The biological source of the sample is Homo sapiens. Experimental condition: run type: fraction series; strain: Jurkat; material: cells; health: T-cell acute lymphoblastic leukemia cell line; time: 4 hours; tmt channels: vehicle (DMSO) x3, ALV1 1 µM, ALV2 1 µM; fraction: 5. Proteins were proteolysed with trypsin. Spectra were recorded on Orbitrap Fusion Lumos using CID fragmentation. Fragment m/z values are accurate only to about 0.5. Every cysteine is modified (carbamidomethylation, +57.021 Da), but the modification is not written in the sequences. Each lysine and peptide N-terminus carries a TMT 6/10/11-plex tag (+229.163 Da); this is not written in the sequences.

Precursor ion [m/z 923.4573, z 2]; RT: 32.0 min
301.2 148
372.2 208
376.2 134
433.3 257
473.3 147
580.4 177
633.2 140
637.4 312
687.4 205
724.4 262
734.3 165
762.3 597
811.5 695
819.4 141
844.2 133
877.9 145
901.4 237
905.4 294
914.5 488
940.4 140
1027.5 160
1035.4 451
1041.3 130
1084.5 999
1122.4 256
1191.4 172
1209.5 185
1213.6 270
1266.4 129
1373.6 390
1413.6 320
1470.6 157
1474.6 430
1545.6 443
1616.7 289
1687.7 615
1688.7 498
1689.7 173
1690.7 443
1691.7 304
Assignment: AATCEGSESSGFGK
Estimated confidence: confident
Other possibilities: none
Modified residues: only the fixed ones; Calculated mass: 1844.8980 Da; Mass error: +1.1 ppm; Protein match: Centrosomal protein of 131 kDa (CEP131, Q9UPN4); Protein positions: 215-228; Species: Homo sapiens; Precursor neutral mass: 1844.900 Da; Order not fixed by the main ion series: none
Peak assignments:
301.2 148 b1
372.2 208 b2
376.2 134 y1
433.3 257 y2
473.3 147 b3
580.4 177 y3
633.2 140 b4
637.4 312 y4
687.4 205 y11++
724.4 262 y5
734.3 165 a5
762.3 597 b5
811.5 695 y6
819.4 141 b6
844.2 133 ?
877.9 145 ?
901.4 237 ?
905.4 294 ?
914.5 488 prec-H2O++
940.4 140 y7
1027.5 160 y8
1035.4 451 b8
1041.3 130 ?
1084.5 999 y9
1122.4 256 b9
1191.4 172 b10-H2O
1209.5 185 b10
1213.6 270 y10
1266.4 129 b11
1373.6 390 y11
1413.6 320 b12
1470.6 157 b13
1474.6 430 y12
1545.6 443 y13
1616.7 289 ?
1687.7 615 ?
1688.7 498 ?
1689.7 173 ?
1690.7 443 ?
1691.7 304 ?